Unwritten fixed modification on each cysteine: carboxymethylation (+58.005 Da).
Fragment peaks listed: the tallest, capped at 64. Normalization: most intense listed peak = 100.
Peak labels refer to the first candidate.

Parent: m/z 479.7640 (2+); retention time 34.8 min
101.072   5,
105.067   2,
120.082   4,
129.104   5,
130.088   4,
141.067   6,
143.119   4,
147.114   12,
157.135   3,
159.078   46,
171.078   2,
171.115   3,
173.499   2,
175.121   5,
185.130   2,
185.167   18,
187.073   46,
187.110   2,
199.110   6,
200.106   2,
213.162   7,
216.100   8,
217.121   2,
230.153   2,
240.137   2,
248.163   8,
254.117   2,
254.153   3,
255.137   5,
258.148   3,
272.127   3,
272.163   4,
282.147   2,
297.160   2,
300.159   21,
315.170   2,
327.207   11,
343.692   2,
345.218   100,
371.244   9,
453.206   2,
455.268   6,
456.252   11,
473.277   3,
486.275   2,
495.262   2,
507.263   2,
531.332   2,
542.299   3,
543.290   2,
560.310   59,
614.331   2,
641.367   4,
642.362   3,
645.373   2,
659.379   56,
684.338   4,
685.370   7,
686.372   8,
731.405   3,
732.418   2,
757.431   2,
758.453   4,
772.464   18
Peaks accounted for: 147.114 [y1 +K]; 248.163 [y2 +T]; 345.218 [y3 +P]; 473.277 [y4 +Q]; 560.310 [y5 +S]; 659.379 [y6 +V]; 772.464 [y7 +L]; 187.073 [b2 +DA]; 300.159 [b3 +L]; 129.104 [y1-H2O]; 130.088 [y1-NH3]; 230.153 [y2-H2O]; 327.207 [y3-H2O]; 455.268 [y4-H2O]; 456.252 [y4-NH3]; 542.299 [y5-H2O]; 641.367 [y6-H2O]; 282.147 [b3-H2O]; 159.078 [a2]; 272.163 [a3]; 157.135 [int. AL-CO]; 171.115 [int. PT-CO]; 185.130 [int. AL]; 185.167 [int. LV-CO]; 187.110 [int. VS]; 199.110 [int. PT]; 213.162 [int. LV]; 216.100 [int. SQ]; 297.160 [int. VSQ-H2O]; 315.170 [int. VSQ]; 101.072 [imm(Q)]
Hits:
- DALVSQPTK - 0.99
Formula: C41H71N11O15
Precursor mass error: +0.4 ppm
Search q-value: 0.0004
Precursor neutral mass: 957.513 Da

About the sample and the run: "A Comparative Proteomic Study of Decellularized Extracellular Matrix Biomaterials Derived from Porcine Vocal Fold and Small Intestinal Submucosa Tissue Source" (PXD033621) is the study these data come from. Sample species: Sus scrofa. The proteins underwent trypsin digestion. Instrument used: Orbitrap Fusion.